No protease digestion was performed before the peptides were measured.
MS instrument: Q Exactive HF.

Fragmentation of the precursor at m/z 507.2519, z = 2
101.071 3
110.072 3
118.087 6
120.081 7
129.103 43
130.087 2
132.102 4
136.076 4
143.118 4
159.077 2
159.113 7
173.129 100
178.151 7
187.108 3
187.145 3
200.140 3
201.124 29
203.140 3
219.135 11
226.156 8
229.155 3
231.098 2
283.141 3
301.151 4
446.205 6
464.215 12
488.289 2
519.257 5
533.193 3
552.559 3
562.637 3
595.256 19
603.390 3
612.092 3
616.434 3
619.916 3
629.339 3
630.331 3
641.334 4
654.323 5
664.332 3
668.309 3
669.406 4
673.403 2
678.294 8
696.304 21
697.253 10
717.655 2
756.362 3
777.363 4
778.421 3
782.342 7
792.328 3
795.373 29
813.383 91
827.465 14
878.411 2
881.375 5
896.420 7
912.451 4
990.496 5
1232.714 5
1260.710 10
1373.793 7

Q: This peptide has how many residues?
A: It has 9 residues.

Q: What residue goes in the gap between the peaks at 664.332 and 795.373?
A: The gap comes to 131.041. The residue that fits is methionine (M), residue mass 131.040.

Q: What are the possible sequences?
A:
- TVGDKYMTV (high)

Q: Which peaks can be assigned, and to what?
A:
118.087	y1
219.135	y2
641.334	y5
756.362	y6
813.383	y7
912.451	y8
201.124	b2
664.332	b6
795.373	b7
896.420	b8
777.363	b7-18
878.411	b8-18
173.129	a2
301.151	int(GDK)
464.215	int(GDKY)
136.076	Y immonium

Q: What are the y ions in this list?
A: y1, y2, y5, y6, y7 and y8.

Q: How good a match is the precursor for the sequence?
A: Theoretical m/z 507.2522; mass error -0.7 ppm.

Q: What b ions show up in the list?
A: b2, b6, b7 and b8.

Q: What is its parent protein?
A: Guanylate cyclase soluble subunit beta-1 (GUCY1B1, Q02153), residues 474 to 482.